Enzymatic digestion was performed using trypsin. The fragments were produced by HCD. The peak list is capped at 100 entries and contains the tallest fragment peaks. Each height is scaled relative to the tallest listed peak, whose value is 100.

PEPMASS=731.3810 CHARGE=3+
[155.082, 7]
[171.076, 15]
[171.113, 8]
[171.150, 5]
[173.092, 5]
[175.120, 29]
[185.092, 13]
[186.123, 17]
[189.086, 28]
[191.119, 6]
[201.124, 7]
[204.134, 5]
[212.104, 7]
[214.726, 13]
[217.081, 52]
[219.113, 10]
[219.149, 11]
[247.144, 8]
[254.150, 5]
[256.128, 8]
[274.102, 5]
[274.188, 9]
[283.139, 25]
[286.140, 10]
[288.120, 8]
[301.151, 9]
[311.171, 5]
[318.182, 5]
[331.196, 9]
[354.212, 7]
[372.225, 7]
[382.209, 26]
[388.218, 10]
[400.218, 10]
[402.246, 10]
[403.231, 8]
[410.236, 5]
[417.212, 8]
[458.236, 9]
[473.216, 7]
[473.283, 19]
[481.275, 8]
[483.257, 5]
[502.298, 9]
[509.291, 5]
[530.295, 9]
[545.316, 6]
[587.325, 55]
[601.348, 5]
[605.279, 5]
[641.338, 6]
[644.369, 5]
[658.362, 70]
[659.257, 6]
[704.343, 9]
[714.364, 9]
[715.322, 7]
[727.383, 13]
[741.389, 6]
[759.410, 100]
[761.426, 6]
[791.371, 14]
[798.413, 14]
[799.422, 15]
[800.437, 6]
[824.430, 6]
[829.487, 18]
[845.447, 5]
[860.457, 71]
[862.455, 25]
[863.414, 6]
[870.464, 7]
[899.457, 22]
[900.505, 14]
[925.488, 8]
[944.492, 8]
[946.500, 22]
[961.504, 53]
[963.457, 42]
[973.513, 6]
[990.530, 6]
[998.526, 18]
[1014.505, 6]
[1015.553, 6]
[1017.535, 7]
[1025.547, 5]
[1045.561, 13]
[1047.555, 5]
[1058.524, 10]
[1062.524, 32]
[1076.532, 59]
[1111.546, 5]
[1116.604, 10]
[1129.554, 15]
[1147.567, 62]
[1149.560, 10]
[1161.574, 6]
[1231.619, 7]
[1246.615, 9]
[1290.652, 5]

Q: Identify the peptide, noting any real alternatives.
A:
  TDGKKPTAFVADTTTANAQVR	99%

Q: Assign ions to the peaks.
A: 175.120 y1, 274.188 y2, 402.246 y3, 473.283 y4, 587.325 y5, 658.362 y6, 759.410 y7, 860.457 y8, 961.504 y9, 1076.532 y10, 1147.567 y11, 217.081 b2, 274.102 b3, 530.295 b5, 799.422 b8, 400.218 b8²⁺, 946.500 b9, 1045.561 b10, 1116.604 b11, 1231.619 b12, 641.338 y6-NH3, 1058.524 y10-H2O, 1129.554 y11-H2O, 189.086 a2, 502.298 a5, 155.082 TA-H2O internal, 171.113 VA internal, 173.092 TA internal, 186.123 GK internal, 191.119 AF-CO internal, 219.113 AF internal, 219.149 FV-CO internal, 247.144 FV internal, 286.140 VAD internal, 288.120 ADT internal, 301.151 DGK internal, 318.182 AFV internal, 417.212 PTAF internal

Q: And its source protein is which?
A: CobN/magnesium chelatase domain-containing protein (PANT1444_LOCUS16358, A0A7S0F2E2, Phaeocystis antarctica), residues 560 to 580.

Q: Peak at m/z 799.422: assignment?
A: The annotation at m/z 799.422 is b8, which stands for the first 8 residues (TDGKKPTA), charge 1+.

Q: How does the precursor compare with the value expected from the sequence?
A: Computed m/z 731.3817, giving -1.0 ppm error.